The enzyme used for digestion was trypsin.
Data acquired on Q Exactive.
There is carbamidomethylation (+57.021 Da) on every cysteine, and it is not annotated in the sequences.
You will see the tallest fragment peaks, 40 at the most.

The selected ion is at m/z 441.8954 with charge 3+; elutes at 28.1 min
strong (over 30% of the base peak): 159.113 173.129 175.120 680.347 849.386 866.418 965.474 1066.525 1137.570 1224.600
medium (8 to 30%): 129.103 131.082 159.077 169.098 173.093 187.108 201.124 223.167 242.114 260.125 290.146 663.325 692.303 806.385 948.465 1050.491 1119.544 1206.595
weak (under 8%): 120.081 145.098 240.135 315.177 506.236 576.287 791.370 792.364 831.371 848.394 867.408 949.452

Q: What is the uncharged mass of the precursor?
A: M = (m/z − 1.00728) × 3 = 1322.664 Da.

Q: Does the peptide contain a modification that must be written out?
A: No modifications to list.

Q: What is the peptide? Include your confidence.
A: VSATVGESFRDR
Confidence in the match: near certain

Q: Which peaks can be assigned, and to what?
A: 175.120 y1; 290.146 y2; 680.347 y5; 866.418 y7; 965.474 y8; 1066.525 y9; 1137.570 y10; 1224.600 y11; 187.108 b2; 576.287 y4-NH3; 663.325 y5-NH3; 792.364 y6-NH3; 848.394 y7-H2O; 849.386 y7-NH3; 948.465 y8-NH3; 1119.544 y10-H2O; 1206.595 y11-H2O; 169.098 b2-H2O; 240.135 b3-H2O; 159.113 a2; 131.082 internal SA-CO; 145.098 internal AT-CO; 159.077 internal SA; 173.093 internal AT; 173.129 internal TV-CO; 201.124 internal TV; 242.114 internal SAT-H2O; 260.125 internal SAT; 506.236 internal SFRD; 120.081 Imm-F